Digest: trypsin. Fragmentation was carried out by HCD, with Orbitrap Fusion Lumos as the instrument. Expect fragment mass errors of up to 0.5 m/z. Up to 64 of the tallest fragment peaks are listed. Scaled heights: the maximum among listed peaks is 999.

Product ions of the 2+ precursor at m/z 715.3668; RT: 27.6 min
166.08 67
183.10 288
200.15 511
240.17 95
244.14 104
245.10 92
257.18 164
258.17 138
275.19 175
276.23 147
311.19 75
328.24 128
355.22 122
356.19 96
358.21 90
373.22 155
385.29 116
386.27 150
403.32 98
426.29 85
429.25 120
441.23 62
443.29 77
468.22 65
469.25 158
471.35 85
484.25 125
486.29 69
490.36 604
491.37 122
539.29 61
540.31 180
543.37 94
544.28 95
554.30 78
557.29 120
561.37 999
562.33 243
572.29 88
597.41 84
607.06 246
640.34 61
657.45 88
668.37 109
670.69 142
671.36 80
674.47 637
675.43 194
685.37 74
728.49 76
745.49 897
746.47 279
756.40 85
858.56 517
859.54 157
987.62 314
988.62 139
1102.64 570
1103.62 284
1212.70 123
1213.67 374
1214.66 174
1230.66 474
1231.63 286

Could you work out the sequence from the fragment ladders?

Precursor at m/z 715.3668 and 2+, hence neutral mass 1428.719 Da.

y series, reading in from the C-terminus, initial value water plus a proton (19.018):
y2 275.19: +256.17 = a gap consistent with K/Q + K/Q
y3 403.32: +128.13 = K/Q
y4 490.36: +87.04 = S
y5 561.37: +71.01 = A
y6 674.47: +113.10 = L/I
y7 745.49: +71.02 = A
y8 858.56: +113.07 = L/I
y9 987.62: +129.06 = E
y10 1102.64: +115.02 = D
y11 1230.66: +128.02 = K/Q
The gap from the last y ion to the whole peptide (MH+) is 199.07, which corresponds to a gap that could be A + K/Q

Reading from the N-terminal end, the b series starts at a proton (1.007):
b2 200.15: +199.14 = a gap that could be A + K/Q
b3 328.24: +128.09 = K/Q
b4 443.29: +115.05 = D
b5 572.29: +129.00 = E
b6 685.37: +113.08 = L/I
b7 756.40: +71.03 = A

From these steps alone: (199.14 Da)(K/Q)DELALAS(K/Q)(256.17 Da). I and L are not distinguished.

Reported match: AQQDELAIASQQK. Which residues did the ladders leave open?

The gap of 199.14 is AQ, calculated 199.096.
The gap of 256.17 is QK, calculated 256.154.
Calculated mass 1428.721 Da; observed 1428.719 Da.

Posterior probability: 99%
Marked peaks: b2-17 = 183.10, b2 = 200.15, y2-18 = 257.18, y2 = 275.19, b3-17 = 311.19, b3 = 328.24, y7^2 = 373.22, y3-18 = 385.29, y3-17 = 386.27, y3 = 403.32, b4-17 = 426.29, b4 = 443.29, y4 = 490.36, y4 isotope = 491.37, y5-18 = 543.37, a5 = 544.28, b5-18 = 554.30, y5 = 561.37, y5 isotope = 562.33, b5 = 572.29, y11-18^2 = 607.06, y6-17 = 657.45, b6-17 = 668.37, y6 = 674.47, y6 isotope = 675.43, b6 = 685.37, y7 = 745.49, y7 isotope = 746.47, b7 = 756.40, y8 = 858.56, y8 isotope = 859.54, y9 = 987.62, y9 isotope = 988.62, y10 = 1102.64, y10 isotope = 1103.62, y11-18 = 1212.70, y11-17 = 1213.67, y11-17 isotope = 1214.66, y11 = 1230.66, y11 isotope = 1231.63